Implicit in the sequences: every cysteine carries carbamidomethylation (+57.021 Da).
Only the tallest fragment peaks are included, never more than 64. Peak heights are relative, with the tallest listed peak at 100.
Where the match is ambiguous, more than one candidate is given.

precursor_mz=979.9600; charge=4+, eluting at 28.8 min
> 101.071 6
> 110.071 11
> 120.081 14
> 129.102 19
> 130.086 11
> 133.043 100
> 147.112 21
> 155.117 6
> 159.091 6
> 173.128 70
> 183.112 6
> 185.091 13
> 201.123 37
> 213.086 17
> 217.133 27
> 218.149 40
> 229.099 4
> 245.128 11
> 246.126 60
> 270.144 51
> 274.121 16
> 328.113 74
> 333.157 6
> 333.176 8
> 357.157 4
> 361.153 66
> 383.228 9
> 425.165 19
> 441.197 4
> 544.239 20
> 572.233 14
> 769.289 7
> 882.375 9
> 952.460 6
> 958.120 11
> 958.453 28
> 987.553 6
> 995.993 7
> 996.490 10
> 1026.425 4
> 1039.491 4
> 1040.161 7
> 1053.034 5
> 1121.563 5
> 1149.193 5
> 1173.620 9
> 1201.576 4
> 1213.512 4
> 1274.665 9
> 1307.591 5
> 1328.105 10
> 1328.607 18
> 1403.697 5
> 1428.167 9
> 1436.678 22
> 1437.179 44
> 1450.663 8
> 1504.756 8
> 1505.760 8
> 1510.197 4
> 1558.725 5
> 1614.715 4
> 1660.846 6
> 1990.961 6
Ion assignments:
133.043 → imm. C(cam)
328.113 → PDD internal
173.128 → a2
361.153 → b3
1437.179 → y27(2+) isotope
218.149 → y2
201.123 → b2
958.453 → y27(3+) isotope
1436.678 → y27(2+)
147.112 → y1
129.102 → y1-18
425.165 → PDDP internal
572.233 → PDDPF internal
120.081 → imm. F
958.120 → y27(3+)
110.071 → imm. H
130.086 → y1-17
996.490 → y19(2+) isotope
1173.620 → y11
1274.665 → y12
1428.167 → y27-17(2+)
1505.760 → y14 isotope
333.176 → y3
1504.756 → y14
995.993 → y19(2+)
101.071 → imm. Q
1660.846 → y16
987.553 → y9
159.091 → imm. W
1990.961 → y19
183.112 → b2-18
333.157 → a3
1403.697 → y13
1558.725 → y29(2+)
1039.491 → y29(3+)
1510.197 → y28(2+)
441.197 → LPDD internal
Proposed sequence: TVCLPDDPFPSGTECHISGWGVTETGEGSRQLLDAK 90%
Mods: only the fixed ones
Formula: C167H258N46O59S2
Monoisotopic mass: 3915.8044 Da
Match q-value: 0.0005
Precursor neutral mass: 3915.811 Da

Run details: The sample comes from Equus caballus. Conditions of this sample: material: synovial fluid; extract: ProteoMiner depleted. Enzyme used for proteolysis: trypsin. The mass spectrometer used for acquisition was Q Exactive.